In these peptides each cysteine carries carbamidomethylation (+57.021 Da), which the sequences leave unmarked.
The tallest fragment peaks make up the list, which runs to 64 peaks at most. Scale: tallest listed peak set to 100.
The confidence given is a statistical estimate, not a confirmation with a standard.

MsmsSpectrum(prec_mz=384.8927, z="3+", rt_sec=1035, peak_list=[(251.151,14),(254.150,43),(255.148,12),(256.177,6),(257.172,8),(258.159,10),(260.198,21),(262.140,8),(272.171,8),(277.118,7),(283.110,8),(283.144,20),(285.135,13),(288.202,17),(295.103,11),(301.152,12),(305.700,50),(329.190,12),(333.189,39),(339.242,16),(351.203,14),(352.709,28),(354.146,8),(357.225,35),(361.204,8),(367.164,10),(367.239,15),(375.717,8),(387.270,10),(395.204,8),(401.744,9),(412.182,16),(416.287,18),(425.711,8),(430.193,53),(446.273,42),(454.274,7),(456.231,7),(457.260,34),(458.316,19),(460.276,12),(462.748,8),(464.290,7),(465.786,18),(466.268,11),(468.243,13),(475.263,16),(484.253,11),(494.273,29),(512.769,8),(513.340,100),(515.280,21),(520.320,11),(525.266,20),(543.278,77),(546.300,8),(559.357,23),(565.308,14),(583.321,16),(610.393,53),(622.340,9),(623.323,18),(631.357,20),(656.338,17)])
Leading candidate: KGDELPPGVIK - secure, 99%
Formula: C52H89N13O16 | Calculated monoisotopic mass: 1151.6550 Da | Precursor error: +1.1 ppm | Cleavages seen: 6 of 10 | Source protein: DNA-directed RNA polymerase subunit beta (rpoB, Q1D7U3) | Taxon: Myxococcus xanthus | Measured neutral mass: 1151.656 Da
Peak identities: y5 = 513.34 | b5 = 543.28 | b4 = 430.19 | y6 = 610.39 | y6++ = 305.70 | int PGV = 254.15 | y2 = 260.20 | a5 = 515.28 | b5-H2O = 525.27 | y4 = 416.29 | b4-H2O = 412.18 | int PPGV = 351.20 | b3 = 301.15 | y5++ = 257.17 | int PPGVI = 464.29

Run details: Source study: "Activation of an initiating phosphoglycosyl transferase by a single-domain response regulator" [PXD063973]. The analysed material came from Myxococcus xanthus DK 1622. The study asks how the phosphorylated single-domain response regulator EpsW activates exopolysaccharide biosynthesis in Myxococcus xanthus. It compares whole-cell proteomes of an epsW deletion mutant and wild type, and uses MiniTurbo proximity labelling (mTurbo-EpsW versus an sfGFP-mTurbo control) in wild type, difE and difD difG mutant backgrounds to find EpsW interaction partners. Recorded for this sample: strain: DK1622 background; material: cells. The protease used was trypsin. The measurements used Orbitrap Exploris 480 as the mass spectrometer and HCD for fragmentation.